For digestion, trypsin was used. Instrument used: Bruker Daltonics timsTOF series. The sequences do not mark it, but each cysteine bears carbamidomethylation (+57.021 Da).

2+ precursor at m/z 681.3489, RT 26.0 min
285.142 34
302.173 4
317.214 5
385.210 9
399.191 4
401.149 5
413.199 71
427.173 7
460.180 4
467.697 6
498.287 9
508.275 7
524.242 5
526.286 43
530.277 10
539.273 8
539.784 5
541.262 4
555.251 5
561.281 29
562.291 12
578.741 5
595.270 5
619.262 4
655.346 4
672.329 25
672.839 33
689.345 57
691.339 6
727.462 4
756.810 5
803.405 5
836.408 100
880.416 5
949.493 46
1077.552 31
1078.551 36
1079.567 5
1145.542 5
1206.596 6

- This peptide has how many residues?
  Residues: 11.

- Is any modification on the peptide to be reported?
  Yes: acetylation on the N-terminus.

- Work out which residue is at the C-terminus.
  The residue is lysine (K).

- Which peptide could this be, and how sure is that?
  (ac)-LEQLFQDEVAK
Confidence: high, 85%

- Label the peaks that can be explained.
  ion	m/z
y3	317.214
y5	561.281
y6	689.345
y7	836.408
y8	949.493
y9	1077.552
y9^2	539.273
y10	1206.596
b2	285.142
b3	413.199
b4	526.286
y6-NH3	672.329
y9-H2O^2	530.277
b4-H2O	508.275
b5-H2O	655.346
a3	385.210
a4	498.287
precursor-NH3^2	672.839
y9+i	1078.551

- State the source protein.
  Plectin (PLEC, Q15149), residues 2653 to 2663.